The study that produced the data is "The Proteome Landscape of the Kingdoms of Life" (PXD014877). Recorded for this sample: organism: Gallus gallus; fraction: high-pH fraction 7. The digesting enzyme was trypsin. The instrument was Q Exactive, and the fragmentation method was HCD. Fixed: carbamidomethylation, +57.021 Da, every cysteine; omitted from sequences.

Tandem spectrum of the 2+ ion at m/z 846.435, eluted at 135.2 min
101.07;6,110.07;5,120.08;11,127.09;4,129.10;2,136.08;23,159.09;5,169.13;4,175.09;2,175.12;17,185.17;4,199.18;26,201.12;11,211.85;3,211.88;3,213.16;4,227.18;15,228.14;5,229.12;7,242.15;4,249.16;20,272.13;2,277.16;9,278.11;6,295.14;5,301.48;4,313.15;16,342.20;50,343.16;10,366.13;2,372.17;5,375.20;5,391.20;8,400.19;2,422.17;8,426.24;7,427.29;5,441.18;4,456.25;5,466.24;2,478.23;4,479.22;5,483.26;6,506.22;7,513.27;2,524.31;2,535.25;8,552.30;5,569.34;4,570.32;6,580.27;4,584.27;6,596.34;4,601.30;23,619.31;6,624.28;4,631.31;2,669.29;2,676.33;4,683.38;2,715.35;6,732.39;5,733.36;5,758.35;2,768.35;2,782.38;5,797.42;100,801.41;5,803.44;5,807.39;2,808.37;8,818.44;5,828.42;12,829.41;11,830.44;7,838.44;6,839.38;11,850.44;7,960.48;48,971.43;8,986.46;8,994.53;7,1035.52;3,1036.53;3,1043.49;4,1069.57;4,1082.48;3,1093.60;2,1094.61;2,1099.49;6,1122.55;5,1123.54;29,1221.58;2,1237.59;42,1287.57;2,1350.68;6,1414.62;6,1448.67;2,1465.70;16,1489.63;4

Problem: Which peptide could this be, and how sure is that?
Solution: IIDINYYPVPEAER (confidence 99%)

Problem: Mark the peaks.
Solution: 175.12 = y(1); 375.20 = y(3); 601.30 = y(5); 797.42 = y(7); 960.48 = y(8); 1123.54 = y(9); 1237.59 = y(10); 1350.68 = y(11); 1465.70 = y(12); 733.36 = y(12) 2+; 227.18 = b(2); 342.20 = b(3); 569.34 = b(5); 732.39 = b(6); 584.27 = y(5)-NH3; 1448.67 = y(12)-NH3; 552.30 = b(5)-NH3; 199.18 = a(2); 201.12 = ID-CO internal; 228.14 = IN internal; 229.12 = ID internal; 278.11 = NY internal; 343.16 = DIN internal; 391.20 = INY internal; 441.18 = NYY internal; 456.25 = IDIN internal; 506.22 = DINY internal; 136.08 = immonium Y

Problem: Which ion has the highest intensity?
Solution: Peak at m/z 797.42, assigned y(7): the last 7 residues (PVPEAER), charge 1+.

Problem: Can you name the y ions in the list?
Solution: y1, y3, y5, y7, y8, y9, y10, y11 and y12.

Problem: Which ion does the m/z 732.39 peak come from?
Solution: The peak at m/z 732.39 is assigned to b(6), which represents the first 6 residues (IIDINY), charge 1+.